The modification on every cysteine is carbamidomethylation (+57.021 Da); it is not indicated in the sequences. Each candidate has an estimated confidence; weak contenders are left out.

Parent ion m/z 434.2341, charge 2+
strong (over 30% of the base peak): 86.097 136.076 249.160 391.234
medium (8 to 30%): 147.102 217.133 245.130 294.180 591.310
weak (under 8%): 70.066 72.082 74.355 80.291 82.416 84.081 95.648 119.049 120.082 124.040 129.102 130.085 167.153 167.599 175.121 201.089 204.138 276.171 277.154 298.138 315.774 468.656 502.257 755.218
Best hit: YIAEPFK, 80%
Neutral mass: 866.454 Da
Annotation: 294.18 y2 +FK, 391.23 y3 +P, 591.31 y5 +AE, 277.15 b2 +YI, 129.10 y1-H2O, 130.09 y1-NH3, 276.17 y2-H2O, 502.26 y4-H2O, 249.16 a2, 201.09 internal AE, 217.13 internal PF-CO, 245.13 internal PF, 298.14 internal AEP, 70.07 imm P, 84.08 imm K-NH3, 86.10 imm L/I, 120.08 imm F, 136.08 imm Y

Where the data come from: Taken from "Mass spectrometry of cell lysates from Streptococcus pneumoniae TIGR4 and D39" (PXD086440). The study's record names Streptococcus pneumoniae TIGR4 and Streptococcus pneumoniae D39. Conditions of this sample: strain: TIGR4; genotype: wild type; material: cell lysate; extract: size-exclusion fractions 4-5, >10 kDa, SDS-PAGE band. Enzyme: trypsin. Instrument of acquisition: Q Exactive HF.